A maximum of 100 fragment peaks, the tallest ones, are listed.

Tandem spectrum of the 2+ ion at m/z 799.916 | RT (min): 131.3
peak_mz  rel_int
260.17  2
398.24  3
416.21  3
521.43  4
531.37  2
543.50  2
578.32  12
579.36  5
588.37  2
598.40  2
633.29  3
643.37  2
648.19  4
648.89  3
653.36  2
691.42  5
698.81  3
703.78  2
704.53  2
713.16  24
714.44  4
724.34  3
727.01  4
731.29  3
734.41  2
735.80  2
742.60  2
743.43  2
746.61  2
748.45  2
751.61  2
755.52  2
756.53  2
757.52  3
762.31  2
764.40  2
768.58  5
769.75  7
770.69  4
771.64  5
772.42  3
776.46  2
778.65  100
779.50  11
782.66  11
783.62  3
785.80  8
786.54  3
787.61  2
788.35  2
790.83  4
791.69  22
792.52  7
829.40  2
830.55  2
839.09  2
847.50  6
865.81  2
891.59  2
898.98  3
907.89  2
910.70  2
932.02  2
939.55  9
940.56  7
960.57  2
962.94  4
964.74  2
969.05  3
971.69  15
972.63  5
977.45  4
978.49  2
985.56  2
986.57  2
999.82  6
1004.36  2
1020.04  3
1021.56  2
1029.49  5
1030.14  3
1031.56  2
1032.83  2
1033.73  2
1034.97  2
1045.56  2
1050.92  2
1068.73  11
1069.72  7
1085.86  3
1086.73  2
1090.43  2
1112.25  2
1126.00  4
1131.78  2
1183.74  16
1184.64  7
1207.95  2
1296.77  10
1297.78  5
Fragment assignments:
ion	m/z
y4	521.43
y5	578.32
y6	691.42
y8	939.55
y9	1068.73
y10	1183.74
y11	1296.77
y12++	713.16
b3	416.21
b4	531.37
b3-H2O	398.24
b5-NH3	643.37
y5 iso1	579.36
y9 iso1	1069.72
y10 iso1	1184.64
y11 iso1	1297.78
Putative IDs:
- (carb)-MKLDEFTIGQVFK: 80%
- MK(carb)LDEFTIGQVFK: 5%
- none of these: 15%
The doubt is over which residue is modified.
Protein's organism: Bacillus subtilis

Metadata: The specimen is from Bacillus subtilis subsp. subtilis str. 168. Sample details: strain: 168 trp+; material: cells; extract: Lys-C digest; method: LTQ Orbitrap Elite, CID. Precursor fragmentation: CID. Fragments were measured at unit resolution, so match them within 0.5 m/z.